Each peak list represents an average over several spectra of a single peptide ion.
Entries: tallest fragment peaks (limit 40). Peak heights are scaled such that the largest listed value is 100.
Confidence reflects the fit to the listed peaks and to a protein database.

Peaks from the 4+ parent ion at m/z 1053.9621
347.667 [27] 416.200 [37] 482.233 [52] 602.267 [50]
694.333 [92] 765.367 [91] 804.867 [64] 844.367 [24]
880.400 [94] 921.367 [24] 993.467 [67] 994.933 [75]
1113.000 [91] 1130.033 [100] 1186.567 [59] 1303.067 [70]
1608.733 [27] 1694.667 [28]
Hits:
  ATGWWSSDDNLDSDSGFLGGRPPGEPGGPFC(cam)LDAPDGSYR | fairly confident
Chemical formula: C183H258N50O64S
Calculated monoisotopic mass: 4211.8192 Da
Share of listed intensity explained: 96%
Cleavages seen: 12 of 39
Organism: Rattus norvegicus
Explained peaks:
482.233	y4+
694.333	y6+
347.667	y6++
765.367	y7+
880.400	y8+
993.467	y9+
1608.733	y15+
804.867	y15++
994.933	y19++
1130.033	y22++
1186.567	y23++
416.200	b4+
602.267	b5+
1694.667	b16+
1113.000	b21++
1303.067	b25++

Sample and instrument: Source organism: Rattus norvegicus. The method of fragmentation was CID.